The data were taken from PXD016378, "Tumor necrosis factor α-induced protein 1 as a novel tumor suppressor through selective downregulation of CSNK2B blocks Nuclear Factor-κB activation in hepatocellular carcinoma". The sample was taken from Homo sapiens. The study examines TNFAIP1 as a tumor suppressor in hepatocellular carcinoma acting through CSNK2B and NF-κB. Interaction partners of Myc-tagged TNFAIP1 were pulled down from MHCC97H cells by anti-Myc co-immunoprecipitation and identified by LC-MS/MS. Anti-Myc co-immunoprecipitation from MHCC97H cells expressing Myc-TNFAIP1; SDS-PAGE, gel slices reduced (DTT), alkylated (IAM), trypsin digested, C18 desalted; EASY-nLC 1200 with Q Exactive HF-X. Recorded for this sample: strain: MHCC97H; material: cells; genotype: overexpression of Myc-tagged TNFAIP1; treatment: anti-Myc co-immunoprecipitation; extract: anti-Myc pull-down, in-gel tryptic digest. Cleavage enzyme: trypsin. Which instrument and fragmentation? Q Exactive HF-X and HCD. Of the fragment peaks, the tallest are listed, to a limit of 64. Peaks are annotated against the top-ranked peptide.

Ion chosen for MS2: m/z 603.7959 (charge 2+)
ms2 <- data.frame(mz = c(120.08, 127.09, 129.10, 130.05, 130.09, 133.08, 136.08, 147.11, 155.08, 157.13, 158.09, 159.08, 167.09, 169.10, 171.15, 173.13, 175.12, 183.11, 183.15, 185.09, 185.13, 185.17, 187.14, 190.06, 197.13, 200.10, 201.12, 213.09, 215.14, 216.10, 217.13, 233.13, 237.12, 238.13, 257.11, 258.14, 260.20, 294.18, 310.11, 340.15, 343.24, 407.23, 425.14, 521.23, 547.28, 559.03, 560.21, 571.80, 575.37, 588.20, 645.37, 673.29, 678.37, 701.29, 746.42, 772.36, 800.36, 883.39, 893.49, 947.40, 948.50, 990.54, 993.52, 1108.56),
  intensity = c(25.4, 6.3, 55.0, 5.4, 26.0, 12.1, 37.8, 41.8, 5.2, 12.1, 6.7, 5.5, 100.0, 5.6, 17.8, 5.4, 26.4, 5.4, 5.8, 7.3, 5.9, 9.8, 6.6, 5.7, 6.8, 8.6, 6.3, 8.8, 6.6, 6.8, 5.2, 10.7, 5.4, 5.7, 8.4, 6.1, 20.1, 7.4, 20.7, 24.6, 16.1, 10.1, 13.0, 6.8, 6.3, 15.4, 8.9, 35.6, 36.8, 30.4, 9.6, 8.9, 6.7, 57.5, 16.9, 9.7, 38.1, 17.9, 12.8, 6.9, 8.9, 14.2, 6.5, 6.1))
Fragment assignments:
147.11	y(1) +K
260.20	y(2) +L
407.23	y(3) +M[+15.9949]
310.11	b(2) +[+57.0215]-HD
425.14	b(3) +D
588.20	b(4) +Y
701.29	b(5) +L
800.36	b(6) +V
947.40	b(7) +M[+15.9949]
129.10	y(1)-H2O
130.09	y(1)-NH3
343.24	y(3)-CH4SO
948.50	y(8)-CH4SO
883.39	b(7)-CH4SO
167.09	a(1)
560.21	a(4)
673.29	a(5)
772.36	a(6)
571.80	p-CH4SO(2+)
136.08	imm. Y
Top candidate: [+57.0215]-HDDYLVM[+15.9949]LK - less likely / H[+57.0215]DDYLVM[+15.9949]LK - less likely / HD[+57.0215]DYLVM[+15.9949]LK - less likely
Positional isomers that this scan does not fully resolve.
Observed mass: 1205.577 Da